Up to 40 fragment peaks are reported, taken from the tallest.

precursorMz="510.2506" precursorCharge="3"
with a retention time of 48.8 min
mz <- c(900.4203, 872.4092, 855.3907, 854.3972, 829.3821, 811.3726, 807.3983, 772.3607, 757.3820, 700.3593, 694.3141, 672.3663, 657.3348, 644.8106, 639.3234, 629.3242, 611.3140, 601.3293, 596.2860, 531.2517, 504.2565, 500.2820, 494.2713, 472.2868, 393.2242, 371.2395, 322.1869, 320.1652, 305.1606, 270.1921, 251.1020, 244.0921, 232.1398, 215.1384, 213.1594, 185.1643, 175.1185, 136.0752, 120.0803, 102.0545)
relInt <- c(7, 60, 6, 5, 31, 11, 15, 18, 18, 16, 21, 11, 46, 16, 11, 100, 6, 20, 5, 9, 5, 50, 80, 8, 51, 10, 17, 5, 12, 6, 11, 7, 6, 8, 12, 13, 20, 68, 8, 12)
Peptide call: RLTEEAGDYTAFR
Posterior probability: 0.99
Modifications: none | Formula: C66H101N19O23 | Calculated monoisotopic mass: 1527.7318 Da | Error: -1.2 ppm | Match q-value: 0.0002 | Neutral mass: 1527.730 Da | Order taken from the database: R1-L2
Assignments: imm. E at 102.0545, imm. F at 120.0803, imm. Y at 136.0752, y1 at 175.1185, internal-LT at 215.1384, internal-AGD at 244.0921, b2 at 270.1921, y2-NH3 at 305.1606, y5-H2O^2+ at 320.1652, y2 at 322.1869, b3 at 371.2395, y3 at 393.2242, a4 at 472.2868, y4 at 494.2713, b4 at 500.2820, a5 at 601.3293, b5-H2O at 611.3140, b5 at 629.3242, y5-H2O at 639.3234, y5 at 657.3348, a6 at 672.3663, b6 at 700.3593, b7 at 757.3820, y6 at 772.3607, y7-H2O at 811.3726, y7 at 829.3821, b8-H2O at 854.3972, b8-NH3 at 855.3907, b8 at 872.4092, y8 at 900.4203

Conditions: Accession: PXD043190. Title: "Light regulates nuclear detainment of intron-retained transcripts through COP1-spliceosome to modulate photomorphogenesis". The biological material was derived from Arabidopsis thaliana. Sample conditions: genotype: DCS3 overexpression (HA tag); treatment: immunoprecipitation bait DCS3 (HA tag). The proteins were cleaved with trypsin. Peptides were fragmented with HCD and the spectra were recorded on Orbitrap Fusion.